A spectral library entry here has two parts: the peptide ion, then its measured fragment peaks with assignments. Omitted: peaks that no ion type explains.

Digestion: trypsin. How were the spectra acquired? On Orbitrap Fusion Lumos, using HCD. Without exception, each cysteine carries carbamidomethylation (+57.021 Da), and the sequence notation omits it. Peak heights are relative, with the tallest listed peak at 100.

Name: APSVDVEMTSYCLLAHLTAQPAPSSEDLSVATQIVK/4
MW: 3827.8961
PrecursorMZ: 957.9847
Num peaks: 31
141.103 8 a2
147.114 11 y1
169.098 8 b2
246.182 9 y2
399.190 7 int(PSVD)
516.197 33 int(PSSED)
569.296 8 b6
588.376 18 y5
629.283 10 int(PSSEDL)
659.412 41 y6
698.334 11 b7
728.392 10 y14-H2O(2+)
737.396 90 y14(2+)
758.480 25 y7
821.444 15 y16(2+)
845.513 56 y8
887.913 9 b16(2+)
944.459 12 b17(2+)
985.977 16 b18-H2O(2+)
994.980 23 b18(2+)
1021.497 13 b19-H2O(2+)
1030.502 16 b19(2+)
1073.628 26 y10
1085.525 14 b20-H2O(2+)
1094.531 93 b20(2+)
1178.583 34 b22(2+)
1202.668 11 y11
1289.700 13 y12
1376.742 10 y13
1455.779 9 y14-H2O
1473.786 100 y14
ID confidence: confident, 99%

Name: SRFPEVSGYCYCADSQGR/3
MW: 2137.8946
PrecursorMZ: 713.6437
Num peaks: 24
133.044 23 C(cam) immonium
136.076 65 Y immonium
175.119 8 y1
232.141 9 y2
296.107 12 int(YC-CO)
324.103 16 int(YC)
391.208 8 b3
397.165 13 y7(2+)
447.230 37 y4
512.249 14 b9(2+)
558.719 12 y9(2+)
562.261 43 y5
617.310 19 b5
633.299 70 y6
716.371 21 b6
776.296 8 y7-NH3
793.330 100 y7
803.414 19 b7
860.428 50 b8
956.393 100 y8
995.501 14 a9
1023.504 60 b9
1116.427 51 y9
1183.532 30 b10
ID confidence: confident, 99%

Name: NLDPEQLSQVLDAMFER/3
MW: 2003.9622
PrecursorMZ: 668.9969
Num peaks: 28
175.119 10 y1
200.140 38 a2
211.108 10 b2-NH3
216.098 11 int(SQ)
228.135 37 b2
229.118 5 int(LD)
304.163 9 y2
343.161 16 b3
355.163 25 int(PEQ)
440.213 10 b4
451.232 24 y3
468.248 7 int(PEQL)
470.187 8 int(DPEQ)
582.272 21 y4
653.307 49 y5
697.320 28 b6
768.335 95 y6
810.408 28 b7
831.916 14 y14(2+)
881.418 100 y7
897.437 18 b8
980.493 47 y8
1007.489 10 b9-H2O
1008.480 12 b9-NH3
1025.496 23 b9
1108.548 17 y9
1124.552 11 b10
1195.586 19 y10
ID confidence: confident, 99%

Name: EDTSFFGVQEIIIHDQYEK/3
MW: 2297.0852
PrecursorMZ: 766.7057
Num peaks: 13
120.080 30 F immonium
245.077 21 b2
708.365 22 y11(2+)
757.906 23 y12(2+)
786.414 87 y13(2+)
819.364 36 y6
859.948 100 y14(2+)
933.480 66 y15(2+)
976.994 29 y16(2+)
1027.523 32 y17(2+)
1045.528 38 y8
1158.619 20 y9
1287.673 25 y10
ID confidence: confident, 99%